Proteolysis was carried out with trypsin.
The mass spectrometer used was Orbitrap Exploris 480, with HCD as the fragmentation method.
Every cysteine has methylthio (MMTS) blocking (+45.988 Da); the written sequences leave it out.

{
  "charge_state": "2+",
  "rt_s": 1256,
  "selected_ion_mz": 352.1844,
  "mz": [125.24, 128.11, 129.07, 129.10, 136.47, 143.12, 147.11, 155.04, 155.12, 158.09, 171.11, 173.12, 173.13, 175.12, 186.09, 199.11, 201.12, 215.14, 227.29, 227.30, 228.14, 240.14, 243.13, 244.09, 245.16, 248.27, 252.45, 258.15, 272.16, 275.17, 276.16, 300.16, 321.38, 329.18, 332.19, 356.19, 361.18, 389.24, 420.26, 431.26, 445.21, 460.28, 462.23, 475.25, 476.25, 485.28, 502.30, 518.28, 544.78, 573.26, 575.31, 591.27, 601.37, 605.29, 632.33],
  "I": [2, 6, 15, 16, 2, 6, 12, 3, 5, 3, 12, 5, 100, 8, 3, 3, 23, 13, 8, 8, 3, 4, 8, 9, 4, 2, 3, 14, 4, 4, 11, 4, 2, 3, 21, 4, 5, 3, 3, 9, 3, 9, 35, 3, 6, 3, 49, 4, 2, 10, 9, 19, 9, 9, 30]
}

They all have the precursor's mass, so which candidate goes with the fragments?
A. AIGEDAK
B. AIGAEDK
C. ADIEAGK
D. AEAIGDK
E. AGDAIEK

Best fit: E

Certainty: confident, 99%
Matched peaks: 632.33 = y6 | 129.10 = y1-H2O | 129.07 = b2 | 258.15 = y2-H2O | 147.11 = y1 | 276.16 = y2 | 575.31 = y5 | 244.09 = b3 | 460.28 = y4 | 389.24 = y3